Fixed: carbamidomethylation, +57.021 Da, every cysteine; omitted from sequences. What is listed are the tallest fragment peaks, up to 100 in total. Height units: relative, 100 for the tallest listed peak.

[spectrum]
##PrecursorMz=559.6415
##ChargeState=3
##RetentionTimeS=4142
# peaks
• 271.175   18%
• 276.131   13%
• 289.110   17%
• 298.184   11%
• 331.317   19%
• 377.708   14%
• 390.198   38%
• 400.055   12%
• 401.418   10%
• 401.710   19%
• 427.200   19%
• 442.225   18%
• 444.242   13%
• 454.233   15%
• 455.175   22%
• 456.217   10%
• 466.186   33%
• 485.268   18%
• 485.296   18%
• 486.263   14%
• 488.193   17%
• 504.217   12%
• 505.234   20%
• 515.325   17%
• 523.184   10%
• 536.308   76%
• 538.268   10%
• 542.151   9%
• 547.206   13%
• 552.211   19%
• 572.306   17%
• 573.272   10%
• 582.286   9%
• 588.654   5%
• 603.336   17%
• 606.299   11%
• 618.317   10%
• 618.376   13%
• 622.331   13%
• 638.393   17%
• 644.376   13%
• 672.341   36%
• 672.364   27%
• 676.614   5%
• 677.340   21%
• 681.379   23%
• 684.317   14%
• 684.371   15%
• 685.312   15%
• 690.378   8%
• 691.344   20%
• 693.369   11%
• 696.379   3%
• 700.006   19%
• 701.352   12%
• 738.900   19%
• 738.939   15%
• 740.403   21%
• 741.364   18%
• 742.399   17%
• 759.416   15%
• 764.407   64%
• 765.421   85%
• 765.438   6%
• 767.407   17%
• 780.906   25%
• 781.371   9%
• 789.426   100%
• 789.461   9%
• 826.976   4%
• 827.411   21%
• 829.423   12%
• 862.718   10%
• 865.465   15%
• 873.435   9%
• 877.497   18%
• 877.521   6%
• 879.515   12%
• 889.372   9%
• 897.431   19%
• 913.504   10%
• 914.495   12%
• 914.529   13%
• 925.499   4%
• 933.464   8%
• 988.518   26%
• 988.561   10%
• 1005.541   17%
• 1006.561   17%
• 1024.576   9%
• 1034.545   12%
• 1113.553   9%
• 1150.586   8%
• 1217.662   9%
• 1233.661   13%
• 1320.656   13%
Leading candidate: VTDKEVQIN[+0.9840]IFEIK
Confidence: high
Mods: deamidation on N9
Calculated monoisotopic mass: 1675.9033 Da
Precursor mass error: -0.3 ppm
Share of listed intensity explained: 28%
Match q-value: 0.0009
Protein match: Small ribosomal subunit protein uS3 (rpsC, A5FMZ4)
Protein positions: 93-106
Protein's organism: Flavobacterium johnsoniae
Precursor neutral mass: 1675.903 Da
Order not shown by the fragments: E5-V6, N9-I10, F11-K14
What each peak is: 536.308 y4; 764.407 y6; 877.497 y7; 1233.661 y10; 681.379 y11++; 738.900 y12++; 789.426 y13++; 444.242 b4; 672.364 b6; 913.504 b8; 988.518 y8-NH3; 780.906 y13-NH3++; 390.198 int. IFE; 485.268 int. KEVQ

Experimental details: The sample was taken from Flavobacterium johnsoniae. Cleavage enzyme: trypsin. The spectra were recorded on timsTOF Pro.